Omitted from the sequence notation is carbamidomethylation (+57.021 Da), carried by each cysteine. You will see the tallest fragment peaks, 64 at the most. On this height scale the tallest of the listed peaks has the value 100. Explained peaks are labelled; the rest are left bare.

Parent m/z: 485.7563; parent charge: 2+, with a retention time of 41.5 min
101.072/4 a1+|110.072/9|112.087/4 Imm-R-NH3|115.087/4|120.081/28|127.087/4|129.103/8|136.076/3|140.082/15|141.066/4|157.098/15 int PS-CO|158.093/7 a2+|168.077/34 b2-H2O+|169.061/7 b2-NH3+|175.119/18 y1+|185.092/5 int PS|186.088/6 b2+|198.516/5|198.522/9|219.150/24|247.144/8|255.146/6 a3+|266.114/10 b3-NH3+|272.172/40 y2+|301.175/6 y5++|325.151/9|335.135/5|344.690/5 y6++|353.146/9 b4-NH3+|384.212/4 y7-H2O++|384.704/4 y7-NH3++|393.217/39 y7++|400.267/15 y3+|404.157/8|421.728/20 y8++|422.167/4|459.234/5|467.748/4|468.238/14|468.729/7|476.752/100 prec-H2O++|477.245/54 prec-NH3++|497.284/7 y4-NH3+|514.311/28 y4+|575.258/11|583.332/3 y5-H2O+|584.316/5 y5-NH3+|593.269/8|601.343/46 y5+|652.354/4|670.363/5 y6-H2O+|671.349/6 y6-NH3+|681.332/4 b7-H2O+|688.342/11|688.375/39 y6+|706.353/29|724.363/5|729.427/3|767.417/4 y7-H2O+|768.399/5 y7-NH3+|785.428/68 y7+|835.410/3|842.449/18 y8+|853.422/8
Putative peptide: QGPSSNKPR, probability 0.90
Calculated mass: 969.4992 Da
Intensity explained: 71%
Protein match: DNA replication licensing factor MCM7 (MCM7, P33993)
Species: Homo sapiens
Neutral mass: 969.498 Da

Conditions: Species: Homo sapiens. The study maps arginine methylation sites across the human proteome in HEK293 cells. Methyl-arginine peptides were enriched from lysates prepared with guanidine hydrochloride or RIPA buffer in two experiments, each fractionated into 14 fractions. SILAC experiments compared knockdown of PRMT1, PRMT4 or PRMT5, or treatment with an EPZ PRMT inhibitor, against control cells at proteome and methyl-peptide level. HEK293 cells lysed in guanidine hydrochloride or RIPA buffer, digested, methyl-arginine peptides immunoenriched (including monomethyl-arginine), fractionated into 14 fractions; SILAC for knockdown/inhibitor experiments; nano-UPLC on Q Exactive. These are HCD spectra.